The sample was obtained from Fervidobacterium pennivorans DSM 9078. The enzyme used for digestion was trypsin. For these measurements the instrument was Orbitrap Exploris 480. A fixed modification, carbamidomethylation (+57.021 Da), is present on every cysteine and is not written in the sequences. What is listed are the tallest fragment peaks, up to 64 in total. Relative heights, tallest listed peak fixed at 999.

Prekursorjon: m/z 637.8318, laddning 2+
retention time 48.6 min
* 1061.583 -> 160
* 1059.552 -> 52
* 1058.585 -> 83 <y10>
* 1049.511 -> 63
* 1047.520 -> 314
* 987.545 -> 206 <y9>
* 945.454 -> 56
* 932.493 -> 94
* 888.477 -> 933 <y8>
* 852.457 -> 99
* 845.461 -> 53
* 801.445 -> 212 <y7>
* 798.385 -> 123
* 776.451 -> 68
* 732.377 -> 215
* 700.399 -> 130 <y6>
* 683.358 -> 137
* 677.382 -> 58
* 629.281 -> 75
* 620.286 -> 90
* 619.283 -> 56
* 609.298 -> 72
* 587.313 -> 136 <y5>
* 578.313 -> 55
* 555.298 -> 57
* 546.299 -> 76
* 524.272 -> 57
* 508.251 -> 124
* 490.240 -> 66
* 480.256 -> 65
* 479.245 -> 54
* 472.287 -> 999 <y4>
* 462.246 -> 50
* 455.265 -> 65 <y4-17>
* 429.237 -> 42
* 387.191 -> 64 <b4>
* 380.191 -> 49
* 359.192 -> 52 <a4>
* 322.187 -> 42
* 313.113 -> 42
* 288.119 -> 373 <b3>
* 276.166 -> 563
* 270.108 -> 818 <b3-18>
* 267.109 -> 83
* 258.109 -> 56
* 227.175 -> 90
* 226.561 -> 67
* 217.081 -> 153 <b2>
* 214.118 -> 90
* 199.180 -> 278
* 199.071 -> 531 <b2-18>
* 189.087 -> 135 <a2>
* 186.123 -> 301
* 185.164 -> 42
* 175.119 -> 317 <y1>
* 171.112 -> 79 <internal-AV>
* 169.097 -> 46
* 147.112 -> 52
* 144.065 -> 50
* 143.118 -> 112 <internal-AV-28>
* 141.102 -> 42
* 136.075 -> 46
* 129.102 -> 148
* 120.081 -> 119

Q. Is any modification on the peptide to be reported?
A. No, none to report.

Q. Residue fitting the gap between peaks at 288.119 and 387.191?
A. Taking the difference yields 99.072, in agreement with valine (V), residue mass 99.068.

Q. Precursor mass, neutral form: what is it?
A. Result 1273.649 Da; calc: (m/z − 1.00728) × 2.

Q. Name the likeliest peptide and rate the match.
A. DTAVSTLDPTVR
Certainty: 99%